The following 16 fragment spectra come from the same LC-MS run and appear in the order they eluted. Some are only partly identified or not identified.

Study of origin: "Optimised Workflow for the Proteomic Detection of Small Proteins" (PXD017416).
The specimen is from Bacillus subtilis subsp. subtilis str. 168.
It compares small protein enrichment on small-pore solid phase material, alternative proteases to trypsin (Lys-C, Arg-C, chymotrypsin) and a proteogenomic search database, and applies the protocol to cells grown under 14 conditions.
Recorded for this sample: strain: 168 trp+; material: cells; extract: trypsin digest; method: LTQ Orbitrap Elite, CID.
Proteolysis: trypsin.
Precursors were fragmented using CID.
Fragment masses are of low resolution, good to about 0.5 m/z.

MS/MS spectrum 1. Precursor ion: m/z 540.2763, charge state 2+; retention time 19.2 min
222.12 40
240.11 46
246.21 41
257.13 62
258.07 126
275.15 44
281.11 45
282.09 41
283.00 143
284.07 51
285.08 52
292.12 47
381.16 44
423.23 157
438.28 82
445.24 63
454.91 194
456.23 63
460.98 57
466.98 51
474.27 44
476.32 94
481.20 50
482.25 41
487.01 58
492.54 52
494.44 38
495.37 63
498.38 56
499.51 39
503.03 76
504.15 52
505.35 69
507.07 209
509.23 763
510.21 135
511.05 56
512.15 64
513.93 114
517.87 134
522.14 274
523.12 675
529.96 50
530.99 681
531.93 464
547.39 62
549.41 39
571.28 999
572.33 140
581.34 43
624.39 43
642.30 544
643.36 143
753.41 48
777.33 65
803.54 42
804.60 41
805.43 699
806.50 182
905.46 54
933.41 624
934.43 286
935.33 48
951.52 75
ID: (+57.02)-RIEDAYQK - 0.60
Identified fragments: b4 571.28, y4 509.23, b6 805.43, p-H2O²⁺ 530.99, b7 933.41, b5 642.30, b7 isotope 934.43, b6 isotope 806.50, b5 isotope 643.36, b4 isotope 572.33, y4 isotope 510.21, y2-NH3 258.07, b3-H2O or y3 438.28, a6 777.33, b3 456.23, y2-H2O 257.13, a7 905.46, y6 753.41, y2 275.15

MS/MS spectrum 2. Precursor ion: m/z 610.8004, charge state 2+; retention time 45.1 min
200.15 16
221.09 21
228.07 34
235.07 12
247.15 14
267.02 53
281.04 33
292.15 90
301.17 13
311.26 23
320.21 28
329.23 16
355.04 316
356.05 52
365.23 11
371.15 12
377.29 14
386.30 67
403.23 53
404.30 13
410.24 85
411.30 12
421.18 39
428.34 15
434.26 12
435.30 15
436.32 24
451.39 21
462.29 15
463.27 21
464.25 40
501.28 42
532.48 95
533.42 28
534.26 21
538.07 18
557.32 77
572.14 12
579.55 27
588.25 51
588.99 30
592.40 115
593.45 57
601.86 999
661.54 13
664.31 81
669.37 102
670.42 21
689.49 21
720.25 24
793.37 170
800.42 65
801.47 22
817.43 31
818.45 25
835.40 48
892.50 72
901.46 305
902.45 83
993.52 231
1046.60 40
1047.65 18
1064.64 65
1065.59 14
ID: (+57.02)-VATVEYDPNR - 0.85
Identified fragments: p-H2O²⁺ 601.86, y8 993.52, y6 793.37, b4-H2O 410.24, y5 664.31, b5 557.32, y7 892.50, y3 386.30, y9 1064.64, b7 835.40, y4 501.28, b2 228.07, b7-H2O 817.43, b6 720.25, b3-H2O 311.26, b3 329.23, b4 428.34, y9 isotope 1065.59, b4-H2O isotope 411.30

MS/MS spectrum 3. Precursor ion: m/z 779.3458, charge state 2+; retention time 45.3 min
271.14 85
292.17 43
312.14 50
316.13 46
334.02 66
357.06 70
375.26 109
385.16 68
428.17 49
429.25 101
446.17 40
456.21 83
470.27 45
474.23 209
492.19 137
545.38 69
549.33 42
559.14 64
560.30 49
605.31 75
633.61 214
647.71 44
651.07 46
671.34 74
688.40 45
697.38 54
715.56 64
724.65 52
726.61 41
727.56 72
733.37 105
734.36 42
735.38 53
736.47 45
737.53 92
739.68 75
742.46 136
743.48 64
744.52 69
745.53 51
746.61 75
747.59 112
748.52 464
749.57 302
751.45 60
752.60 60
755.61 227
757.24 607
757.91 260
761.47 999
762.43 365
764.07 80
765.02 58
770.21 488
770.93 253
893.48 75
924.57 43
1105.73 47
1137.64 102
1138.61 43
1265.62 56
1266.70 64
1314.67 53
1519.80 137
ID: no confident match

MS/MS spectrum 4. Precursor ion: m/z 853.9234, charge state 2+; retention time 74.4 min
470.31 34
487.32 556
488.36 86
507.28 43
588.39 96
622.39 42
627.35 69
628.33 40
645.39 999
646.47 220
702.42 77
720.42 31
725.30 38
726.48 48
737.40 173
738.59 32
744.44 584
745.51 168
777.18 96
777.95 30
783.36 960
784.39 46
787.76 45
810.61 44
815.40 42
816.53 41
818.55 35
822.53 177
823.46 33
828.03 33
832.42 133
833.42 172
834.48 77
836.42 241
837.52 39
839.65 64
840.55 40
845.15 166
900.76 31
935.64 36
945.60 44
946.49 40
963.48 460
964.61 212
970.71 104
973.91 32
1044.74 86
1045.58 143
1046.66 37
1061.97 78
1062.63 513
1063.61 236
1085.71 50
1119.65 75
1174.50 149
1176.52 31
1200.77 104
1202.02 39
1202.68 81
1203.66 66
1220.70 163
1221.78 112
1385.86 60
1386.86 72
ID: (+57.02)-YTGQDDIIVGTPSAGR - 0.70
Identified fragments: y7 645.39, y8 744.44, y5 487.32, b9 1062.63, b8 963.48, b9 isotope 1063.61, y7 isotope 646.47, b8 isotope 964.61, a7 822.53, b6 737.40, b7-NH3 833.42, y8 isotope 745.51, p-H2O²⁺ 845.15, b11 1220.70, b9-NH3 1045.58, b7-H2O 832.42, b11 isotope 1221.78, y10 970.71, y12 1200.77, y6 588.39, y5 isotope 488.36, b11-H2O 1202.68, b7-NH3 isotope 834.48, b10 1119.65, b13-H2O 1386.86, y7-H2O 627.35, y9-H2O 839.65, y14 1385.86, y11 1085.71, y8-H2O 726.48, b8-H2O 945.60, b4 507.28, b5 622.39, b9-NH3 isotope 1046.66, y5-NH3 470.31, b6 isotope 738.59, b6-NH3 720.42

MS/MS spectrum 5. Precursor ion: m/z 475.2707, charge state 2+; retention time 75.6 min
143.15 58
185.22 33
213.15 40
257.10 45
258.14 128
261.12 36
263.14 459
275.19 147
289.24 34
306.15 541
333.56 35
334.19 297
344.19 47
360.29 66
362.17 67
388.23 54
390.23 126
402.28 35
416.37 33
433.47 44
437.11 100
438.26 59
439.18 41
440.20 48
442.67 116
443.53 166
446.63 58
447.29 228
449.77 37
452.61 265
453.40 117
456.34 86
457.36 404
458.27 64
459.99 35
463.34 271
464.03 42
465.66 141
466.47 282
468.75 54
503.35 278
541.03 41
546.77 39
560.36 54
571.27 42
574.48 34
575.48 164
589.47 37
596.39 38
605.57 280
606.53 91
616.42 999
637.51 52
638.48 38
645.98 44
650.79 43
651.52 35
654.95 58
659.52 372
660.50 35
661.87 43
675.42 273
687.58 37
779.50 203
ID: (+57.02)-LYILDQK - 0.85
Identified fragments: y5 616.42, a2 306.15, b2 334.19, p-H2O²⁺ 466.47, y4 503.35, b5 675.42, b3 447.29, y6 779.50, y2 275.19, y2-NH3 258.14, y3 390.23, a1 143.15, b4 560.36

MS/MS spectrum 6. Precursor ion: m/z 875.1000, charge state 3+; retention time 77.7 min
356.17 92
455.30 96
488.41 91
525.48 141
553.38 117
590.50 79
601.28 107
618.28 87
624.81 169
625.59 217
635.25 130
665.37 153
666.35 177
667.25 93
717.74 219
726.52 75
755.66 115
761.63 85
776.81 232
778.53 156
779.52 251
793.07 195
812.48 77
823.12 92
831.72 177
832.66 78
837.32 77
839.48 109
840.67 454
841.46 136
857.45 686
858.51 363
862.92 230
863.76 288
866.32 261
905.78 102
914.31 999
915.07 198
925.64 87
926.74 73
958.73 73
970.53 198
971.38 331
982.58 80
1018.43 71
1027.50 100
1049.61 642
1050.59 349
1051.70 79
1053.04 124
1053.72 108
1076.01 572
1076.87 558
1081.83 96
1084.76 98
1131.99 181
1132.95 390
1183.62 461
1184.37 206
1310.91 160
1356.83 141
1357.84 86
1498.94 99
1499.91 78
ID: QETNPLLFQTSDAKPANESYNVR with an M+1 precursor - 0.40; QETNPLLFQTSDAKPAN(+0.98)ESYNVR - 0.25; QETNPLLFQTSDAKPANESYN(+0.98)VR - 0.20
Deamidation and a 13C precursor both add about 1 Da.
Identified fragments, assuming the first: y16²⁺ 914.31, y9 1049.61, y19²⁺ 1076.01, y15²⁺ 840.67, y20²⁺ 1132.95, y9 isotope 1050.59, y14²⁺ 776.81, y17²⁺ 970.53, b6-NH3 666.35, y11²⁺ 624.81, b14-H2O²⁺ or b7-H2O 778.53, b6-H2O 665.37, y9²⁺ 525.48, y20³⁺ 755.66, y18²⁺ or b19-H2O²⁺ 1027.50, y12³⁺ or b4-H2O 455.30, b6-NH3 isotope 667.25

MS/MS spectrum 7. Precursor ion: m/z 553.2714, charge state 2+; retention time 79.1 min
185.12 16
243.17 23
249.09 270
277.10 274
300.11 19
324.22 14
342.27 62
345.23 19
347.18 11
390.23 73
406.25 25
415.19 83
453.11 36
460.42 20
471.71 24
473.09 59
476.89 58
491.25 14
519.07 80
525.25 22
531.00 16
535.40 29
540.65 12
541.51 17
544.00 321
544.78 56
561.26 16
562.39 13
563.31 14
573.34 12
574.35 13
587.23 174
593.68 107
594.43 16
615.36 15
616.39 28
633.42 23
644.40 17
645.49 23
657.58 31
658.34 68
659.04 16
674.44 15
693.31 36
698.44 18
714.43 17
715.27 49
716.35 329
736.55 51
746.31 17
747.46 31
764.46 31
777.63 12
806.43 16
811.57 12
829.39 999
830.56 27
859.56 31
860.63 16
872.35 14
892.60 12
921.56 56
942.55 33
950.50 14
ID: YLLENMSVH - 0.99
Identified fragments: y7 829.39, y6 716.35, p-H2O²⁺ 544.00, b2 277.10, a2 249.09, y5 587.23, y7²⁺ 415.19, b4 519.07, b3 390.23, y3 342.27, y4 473.09, y8 942.55, b6-NH3 747.46, b6 764.46, b5-NH3 616.39, y7 isotope 830.56, y8²⁺ 471.71, b5 633.42

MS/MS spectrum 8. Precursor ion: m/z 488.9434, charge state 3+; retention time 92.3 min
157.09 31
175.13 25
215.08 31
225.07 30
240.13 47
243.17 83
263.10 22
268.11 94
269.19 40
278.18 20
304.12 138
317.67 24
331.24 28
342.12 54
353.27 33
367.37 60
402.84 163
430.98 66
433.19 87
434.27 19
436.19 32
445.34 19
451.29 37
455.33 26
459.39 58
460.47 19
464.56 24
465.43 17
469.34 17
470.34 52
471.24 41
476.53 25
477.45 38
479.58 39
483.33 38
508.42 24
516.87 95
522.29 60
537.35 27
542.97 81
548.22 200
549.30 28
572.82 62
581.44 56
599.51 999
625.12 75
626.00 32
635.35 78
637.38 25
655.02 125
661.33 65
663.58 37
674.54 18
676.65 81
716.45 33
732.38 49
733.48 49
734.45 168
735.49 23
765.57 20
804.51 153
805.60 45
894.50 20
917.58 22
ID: (+26.02)-IQLRPVAIDEER - 0.80
Identified fragments: y10²⁺ 599.51, y4 548.22, b7²⁺ 402.84, b7 804.51, y2 304.12, b9²⁺ 516.87, b2 268.11, y3 433.19, y9²⁺ 542.97, y5 661.33, b8²⁺ 459.39, b10²⁺ 581.44, b6 733.48, y6 732.38, a2 240.13, b7 isotope 805.60, b6-NH3 716.45, a3 353.27, y1-H2O 157.09, y4 isotope 549.30, b4 537.35, y1 175.13, b8 917.58, y3 isotope 434.27

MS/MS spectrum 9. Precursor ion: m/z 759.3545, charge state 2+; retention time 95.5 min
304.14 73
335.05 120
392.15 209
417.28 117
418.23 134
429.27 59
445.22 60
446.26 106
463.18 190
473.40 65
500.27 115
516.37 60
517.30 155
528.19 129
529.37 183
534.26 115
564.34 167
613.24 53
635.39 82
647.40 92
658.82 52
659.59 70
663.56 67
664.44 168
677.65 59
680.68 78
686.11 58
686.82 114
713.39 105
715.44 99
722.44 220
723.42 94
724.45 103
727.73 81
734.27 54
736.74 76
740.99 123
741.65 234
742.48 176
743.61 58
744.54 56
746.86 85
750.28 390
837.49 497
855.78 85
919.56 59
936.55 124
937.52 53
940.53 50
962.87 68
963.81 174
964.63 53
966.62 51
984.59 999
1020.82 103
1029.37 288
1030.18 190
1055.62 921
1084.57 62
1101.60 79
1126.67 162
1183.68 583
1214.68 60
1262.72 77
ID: unknown

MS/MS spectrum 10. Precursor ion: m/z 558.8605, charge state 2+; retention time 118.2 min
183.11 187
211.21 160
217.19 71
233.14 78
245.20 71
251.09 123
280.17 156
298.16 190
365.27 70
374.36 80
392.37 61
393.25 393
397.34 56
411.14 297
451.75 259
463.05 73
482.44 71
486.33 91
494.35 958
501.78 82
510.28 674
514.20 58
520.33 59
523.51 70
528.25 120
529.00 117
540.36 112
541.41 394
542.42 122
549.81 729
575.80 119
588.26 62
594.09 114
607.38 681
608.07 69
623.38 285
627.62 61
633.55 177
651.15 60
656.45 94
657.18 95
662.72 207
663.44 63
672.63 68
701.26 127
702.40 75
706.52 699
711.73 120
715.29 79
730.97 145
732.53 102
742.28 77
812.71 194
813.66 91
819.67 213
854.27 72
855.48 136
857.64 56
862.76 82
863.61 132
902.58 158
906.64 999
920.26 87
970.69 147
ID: (+26.02)-ALSLVLPHLK - 0.65
Identified fragments: y8 906.64, y4 494.35, p-H2O²⁺ 549.81, y6 706.52, y5 607.38, b5 510.28, b4-H2O 393.25, b4 411.14, b6 623.38, y7 819.67, b3 298.16, a2 183.11, b2 211.21, b3-H2O 280.17, b9 970.69, a5 482.44, b8 857.64, y3 397.34

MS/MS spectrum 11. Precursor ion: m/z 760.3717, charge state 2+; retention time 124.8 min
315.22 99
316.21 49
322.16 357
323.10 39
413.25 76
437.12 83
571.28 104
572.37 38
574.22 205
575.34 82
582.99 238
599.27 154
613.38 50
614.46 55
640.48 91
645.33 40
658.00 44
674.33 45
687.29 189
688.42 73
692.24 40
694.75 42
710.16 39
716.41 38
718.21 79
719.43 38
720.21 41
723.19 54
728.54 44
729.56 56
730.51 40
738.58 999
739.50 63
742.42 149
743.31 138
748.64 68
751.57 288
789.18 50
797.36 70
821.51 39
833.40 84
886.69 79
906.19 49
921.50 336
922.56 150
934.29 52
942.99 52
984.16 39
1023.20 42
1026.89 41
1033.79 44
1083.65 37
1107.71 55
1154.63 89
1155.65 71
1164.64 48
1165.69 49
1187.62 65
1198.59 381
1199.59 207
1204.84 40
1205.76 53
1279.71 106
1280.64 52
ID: (+26.02)-TLDGWYALHDFR - 0.90
Identified fragments: b10 1198.59, y2 322.16, y7 921.50, p-H2O²⁺ 751.57, y9²⁺ 582.99, b10 isotope 1199.59, y4 574.22, y5 687.29, b5 599.27, y7 isotope 922.56, y10 1279.71, a5 571.28, y10²⁺ 640.48, b7 833.40, y3 437.12, y4 isotope 575.34, b4 413.25, y5 isotope 688.42, y10 isotope 1280.64, y9 1164.64, b9 1083.65

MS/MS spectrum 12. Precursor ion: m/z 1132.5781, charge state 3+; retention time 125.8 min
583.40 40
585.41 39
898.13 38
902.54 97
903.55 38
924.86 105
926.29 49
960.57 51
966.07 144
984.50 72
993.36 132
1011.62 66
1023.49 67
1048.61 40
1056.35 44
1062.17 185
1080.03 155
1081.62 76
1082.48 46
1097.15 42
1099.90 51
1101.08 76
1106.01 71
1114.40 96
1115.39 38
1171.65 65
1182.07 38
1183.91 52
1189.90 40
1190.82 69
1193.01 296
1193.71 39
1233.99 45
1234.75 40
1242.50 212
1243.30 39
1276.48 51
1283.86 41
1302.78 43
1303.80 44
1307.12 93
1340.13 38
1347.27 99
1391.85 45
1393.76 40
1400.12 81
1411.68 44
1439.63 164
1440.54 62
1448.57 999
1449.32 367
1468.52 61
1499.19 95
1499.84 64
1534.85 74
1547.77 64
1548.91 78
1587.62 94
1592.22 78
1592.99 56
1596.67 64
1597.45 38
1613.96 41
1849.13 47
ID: VLDATPWEVGQ(+0.98)TIHPHPTLSEAIGEAALAADGK - 0.70
Identified fragments: y28²⁺ 1448.57, y24²⁺ 1193.01, y25²⁺ 1242.50, y31³⁺ 1062.17, y28-H2O²⁺ 1439.63, y20²⁺ or b9-H2O 993.36, y19²⁺ 924.86, y10 902.54, y29²⁺ 1499.19, y26²⁺ 1307.12, y27²⁺ 1400.12, y31²⁺ 1592.22, b14 1548.91, y30²⁺ 1534.85, b9 1011.62, b28²⁺ 1468.52, y14 isotope 1303.80, y14 1302.78, y17 1613.96, b13-H2O 1393.76, y10 isotope 903.55

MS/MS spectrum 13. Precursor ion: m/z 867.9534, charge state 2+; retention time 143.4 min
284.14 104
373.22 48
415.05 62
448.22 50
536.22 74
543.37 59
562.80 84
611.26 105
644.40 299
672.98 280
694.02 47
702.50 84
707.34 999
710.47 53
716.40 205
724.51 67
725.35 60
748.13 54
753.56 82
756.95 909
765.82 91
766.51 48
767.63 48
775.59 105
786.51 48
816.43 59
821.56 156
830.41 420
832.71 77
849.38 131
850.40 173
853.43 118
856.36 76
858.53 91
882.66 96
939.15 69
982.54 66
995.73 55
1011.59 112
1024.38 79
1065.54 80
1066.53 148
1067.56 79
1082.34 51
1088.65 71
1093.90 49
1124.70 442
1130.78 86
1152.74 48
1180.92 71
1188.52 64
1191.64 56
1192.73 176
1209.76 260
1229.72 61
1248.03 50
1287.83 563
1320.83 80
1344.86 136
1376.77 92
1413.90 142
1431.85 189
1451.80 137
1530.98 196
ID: (+57.02)-IIMKPLEELYGSVEG - 0.65
Identified fragments: b13-H2O²⁺ 756.95, b10 1287.83, b9 1124.70, b14²⁺ 830.41, b10²⁺ 644.40, b11²⁺ 672.98, b12²⁺ 716.40, b13 1530.98, b12 1431.85, y11 1192.73, b12-H2O 1413.90, y13 1451.80, b11 1344.86, y8 853.43, b8 1011.59, y6 611.26, b2 284.14, b7 882.66, b6 753.56, y12 1320.83, y7 724.51, y9 982.54, b4 543.37, y5 448.22, y4-H2O 373.22

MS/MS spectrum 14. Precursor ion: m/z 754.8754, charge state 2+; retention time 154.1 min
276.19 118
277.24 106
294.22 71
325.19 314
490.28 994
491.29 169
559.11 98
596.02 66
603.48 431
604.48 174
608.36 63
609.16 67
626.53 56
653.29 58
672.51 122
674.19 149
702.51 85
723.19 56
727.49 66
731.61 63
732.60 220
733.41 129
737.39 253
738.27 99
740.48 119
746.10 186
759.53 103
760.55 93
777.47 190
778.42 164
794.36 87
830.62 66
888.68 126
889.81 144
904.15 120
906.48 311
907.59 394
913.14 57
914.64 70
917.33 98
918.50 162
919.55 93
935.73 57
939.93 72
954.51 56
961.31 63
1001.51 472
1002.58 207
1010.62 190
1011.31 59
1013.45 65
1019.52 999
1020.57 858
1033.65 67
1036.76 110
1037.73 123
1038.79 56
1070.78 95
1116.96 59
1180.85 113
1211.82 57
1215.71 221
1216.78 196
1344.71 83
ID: TIDFGGWELPVQF - 0.99
Identified fragments: b9 1019.52, y4 490.28, b9-H2O 1001.51, y5 603.48, b8 906.48, b11 1215.71, y6 732.60, b9-H2O isotope 1002.58, b11 isotope 1216.78, b7 777.47, p-H2O²⁺ 746.10, y5 isotope 604.48, y4 isotope 491.29, y7 918.50, y6 isotope 733.41, y2-H2O 276.19, y7 isotope 919.55, y2 294.22

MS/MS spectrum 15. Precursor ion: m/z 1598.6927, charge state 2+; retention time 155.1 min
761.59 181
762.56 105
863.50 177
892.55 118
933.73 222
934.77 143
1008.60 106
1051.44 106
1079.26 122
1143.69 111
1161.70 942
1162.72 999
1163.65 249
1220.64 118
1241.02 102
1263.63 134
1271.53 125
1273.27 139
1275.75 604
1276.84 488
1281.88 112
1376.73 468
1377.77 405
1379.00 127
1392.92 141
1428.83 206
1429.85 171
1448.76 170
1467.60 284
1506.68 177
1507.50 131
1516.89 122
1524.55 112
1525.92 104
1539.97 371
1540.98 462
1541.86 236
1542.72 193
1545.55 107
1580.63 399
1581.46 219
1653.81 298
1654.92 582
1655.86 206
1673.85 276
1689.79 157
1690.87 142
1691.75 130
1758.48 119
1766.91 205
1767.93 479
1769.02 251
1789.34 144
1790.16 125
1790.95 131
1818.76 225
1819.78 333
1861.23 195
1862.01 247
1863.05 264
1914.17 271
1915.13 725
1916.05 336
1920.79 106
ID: DM(+15.99)EEMC(+57.02)PDAWFLN(+0.98)YTNPMATLTGAMLR with an M+1 precursor - 0.40; DMEEM(+15.99)C(+57.02)PDAWFLNYTNPMATLTGAMLR with an M+2 precursor - 0.15; DM(+15.99)EEMC(+57.02)PDAWFLNYTN(+0.98)PMATLTGAMLR with an M+1 precursor - 0.15; DM(+15.99)EEMC(+57.02)PDAWFLNYTNPMATLTGAMLR with an M+2 precursor - 0.15
Identified fragments, assuming the first: y11 1161.70, y17 1915.13, y12 1275.75, y15 1654.92, y12 isotope 1276.84, y16 1767.93, y13 1376.73, y26²⁺ 1540.98, y13 isotope 1377.77, y14 1539.97, y17 isotope 1916.05, b14 1819.78, y25²⁺ 1467.60, y16 isotope 1769.02, y9 933.73, b11 1428.83, y15 isotope 1655.86, y7 761.59, b11 isotope 1429.85, y9 isotope 934.77, y11-H2O 1143.69, y18²⁺ 1051.44, b15 1920.79, y7 isotope 762.56

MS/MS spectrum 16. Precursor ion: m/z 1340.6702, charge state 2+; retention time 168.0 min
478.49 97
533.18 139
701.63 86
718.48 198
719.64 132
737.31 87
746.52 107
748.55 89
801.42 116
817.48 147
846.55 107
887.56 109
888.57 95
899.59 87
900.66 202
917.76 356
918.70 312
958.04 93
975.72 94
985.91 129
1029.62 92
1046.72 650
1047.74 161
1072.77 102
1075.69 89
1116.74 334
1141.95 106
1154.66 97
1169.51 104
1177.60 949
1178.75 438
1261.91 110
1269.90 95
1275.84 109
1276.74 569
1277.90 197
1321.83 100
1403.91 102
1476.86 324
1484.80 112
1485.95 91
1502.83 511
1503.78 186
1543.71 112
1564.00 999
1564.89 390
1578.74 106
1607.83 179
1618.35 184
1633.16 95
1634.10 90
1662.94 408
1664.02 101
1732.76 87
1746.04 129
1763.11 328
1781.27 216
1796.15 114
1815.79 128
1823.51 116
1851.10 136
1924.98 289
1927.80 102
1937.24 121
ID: IELIASENFVSEAVMEAQGSVLTNK with an M+1 precursor - 0.80
Identified fragments: y15 1564.00, y11 1177.60, y10 1046.72, y12 1276.74, b14 1502.83, y11 isotope 1178.75, y16 1662.94, y15 isotope 1564.89, y9 917.76, b10 1116.74, b16 1763.11, y14 1476.86, y9-NH3 900.66, y7 718.48, y12 isotope 1277.90, b14 isotope 1503.78, y10 isotope 1047.74, b16-NH3 1746.04, b14-H2O 1484.80, y8 846.55, b13 1403.91, y16 isotope 1664.02, y10-NH3 1029.62, b14-H2O isotope 1485.95, y9-H2O 899.59